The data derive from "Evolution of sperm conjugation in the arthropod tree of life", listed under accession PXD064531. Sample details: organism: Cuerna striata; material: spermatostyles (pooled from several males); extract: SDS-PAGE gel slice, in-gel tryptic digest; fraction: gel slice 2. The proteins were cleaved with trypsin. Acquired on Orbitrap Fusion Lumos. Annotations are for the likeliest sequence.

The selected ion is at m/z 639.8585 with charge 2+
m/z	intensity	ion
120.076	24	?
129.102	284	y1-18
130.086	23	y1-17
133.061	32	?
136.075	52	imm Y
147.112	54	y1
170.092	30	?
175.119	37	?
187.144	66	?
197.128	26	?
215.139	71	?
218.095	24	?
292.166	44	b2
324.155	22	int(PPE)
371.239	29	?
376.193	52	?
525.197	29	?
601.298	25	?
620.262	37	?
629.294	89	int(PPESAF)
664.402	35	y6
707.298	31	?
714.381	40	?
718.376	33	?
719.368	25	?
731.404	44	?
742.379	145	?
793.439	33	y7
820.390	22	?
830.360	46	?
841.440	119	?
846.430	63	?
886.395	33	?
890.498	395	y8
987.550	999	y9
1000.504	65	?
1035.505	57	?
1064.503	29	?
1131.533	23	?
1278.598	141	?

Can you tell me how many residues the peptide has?
11 residues in total.

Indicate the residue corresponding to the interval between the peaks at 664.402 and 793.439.
It works out to 129.037, which fits glutamate (E) (residue mass 129.043).

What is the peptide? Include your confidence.
YKPPESAFLVK [secure]

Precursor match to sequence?
By calculation the m/z is 639.8583, which means an error of +0.4 ppm.

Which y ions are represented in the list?
y1, y6, y7, y8 and y9.